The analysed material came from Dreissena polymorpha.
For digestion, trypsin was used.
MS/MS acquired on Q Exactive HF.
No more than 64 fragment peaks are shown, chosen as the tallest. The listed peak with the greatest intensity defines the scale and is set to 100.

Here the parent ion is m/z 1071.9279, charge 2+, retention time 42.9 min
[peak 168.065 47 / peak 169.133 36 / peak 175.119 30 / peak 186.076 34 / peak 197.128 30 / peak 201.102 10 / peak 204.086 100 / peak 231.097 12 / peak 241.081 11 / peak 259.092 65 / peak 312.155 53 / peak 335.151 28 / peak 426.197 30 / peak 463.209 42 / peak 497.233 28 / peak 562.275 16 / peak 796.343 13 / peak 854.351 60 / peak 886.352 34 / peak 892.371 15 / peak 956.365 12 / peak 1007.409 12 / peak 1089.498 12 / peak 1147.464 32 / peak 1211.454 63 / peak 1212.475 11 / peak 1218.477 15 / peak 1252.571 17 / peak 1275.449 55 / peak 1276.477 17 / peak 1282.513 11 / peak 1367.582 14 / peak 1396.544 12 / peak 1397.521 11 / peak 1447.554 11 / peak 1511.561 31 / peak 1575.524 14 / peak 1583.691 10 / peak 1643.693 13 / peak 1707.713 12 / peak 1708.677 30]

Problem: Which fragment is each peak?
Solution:
m/z 175.12: y1
m/z 231.10: a2
m/z 241.08: b2-H2O
m/z 259.09: b2
m/z 312.16: int PVD
m/z 335.15: y2
m/z 426.20: int PVDN
m/z 463.21: y3
m/z 497.23: int PVDNA
m/z 562.28: y4
m/z 796.34: y6
m/z 854.35: y15-CH4SO++
m/z 886.35: y15++
m/z 892.37: y7-CH4SO
m/z 956.37: y7
m/z 1007.41: y17++
m/z 1211.45: y10-CH4SO
m/z 1275.45: y10
m/z 1396.54: y12-CH4SO
m/z 1511.56: y13-CH4SO

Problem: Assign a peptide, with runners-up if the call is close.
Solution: EEIPVDNAGM(+15.99)DC(+57.02)SM(+15.99)VQC(+57.02)R
Posterior probability: 99%

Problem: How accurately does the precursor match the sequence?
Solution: Calculated m/z: 1071.9316; error: -3.4 ppm.

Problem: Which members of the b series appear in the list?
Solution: b2.

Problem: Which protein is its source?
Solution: Alpha-2-macroglobulin (DPMN_107739, A0A9D4K7I7), residues 1608 to 1625.

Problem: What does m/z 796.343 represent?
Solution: At m/z 796.343 the ion is y6, which denotes the last 6 residues (SMVQCR), charge 1+.